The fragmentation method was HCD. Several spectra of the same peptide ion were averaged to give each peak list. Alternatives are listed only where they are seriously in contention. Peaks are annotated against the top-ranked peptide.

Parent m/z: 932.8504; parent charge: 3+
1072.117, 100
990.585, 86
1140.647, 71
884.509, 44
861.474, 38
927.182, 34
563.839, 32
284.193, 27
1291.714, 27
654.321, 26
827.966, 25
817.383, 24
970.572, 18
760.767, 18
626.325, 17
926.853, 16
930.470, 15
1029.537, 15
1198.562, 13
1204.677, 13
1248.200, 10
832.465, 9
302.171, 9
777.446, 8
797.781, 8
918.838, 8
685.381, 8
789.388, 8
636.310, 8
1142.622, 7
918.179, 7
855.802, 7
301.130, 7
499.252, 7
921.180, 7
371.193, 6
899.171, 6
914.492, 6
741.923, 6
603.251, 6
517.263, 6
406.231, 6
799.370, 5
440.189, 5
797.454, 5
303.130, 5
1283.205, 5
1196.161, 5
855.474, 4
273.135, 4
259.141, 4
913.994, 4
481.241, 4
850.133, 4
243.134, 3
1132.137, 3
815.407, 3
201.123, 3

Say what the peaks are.
970.572 y9, 563.839 y10++, 685.381 y13++, 741.923 y14++, 777.446 y15++, 827.966 y16++, 884.509 y17++, 990.585 y19++, 1072.117 y20++, 1140.647 y21++, 1248.200 y23++, 832.465 y23+++, 1291.714 y24++, 861.474 y24+++, 899.171 y25+++, 302.171 b3, 517.263 b5, 654.321 b6, 817.383 b7, 930.470 b8, 1029.537 b9, 1142.622 b10, 913.994 b17++, 259.141 y2-NH3, 1132.137 y21-NH3++, 1283.205 y24-NH3++, 371.193 b4-H2O, 499.252 b5-H2O, 636.310 b6-H2O, 799.370 b7-H2O, 626.325 a6, 789.388 a7, 926.853 parent-H2O+++, 927.182 parent-NH3+++, 201.123 int. LS, 273.135 int. HY-CO, 301.130 int. HY, 303.130 int. SSQ, 440.189 int. SSQH, 914.492 b17++ iso1

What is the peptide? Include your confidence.
TLSSQHYLVITALGADRPGIVNTITR, 99%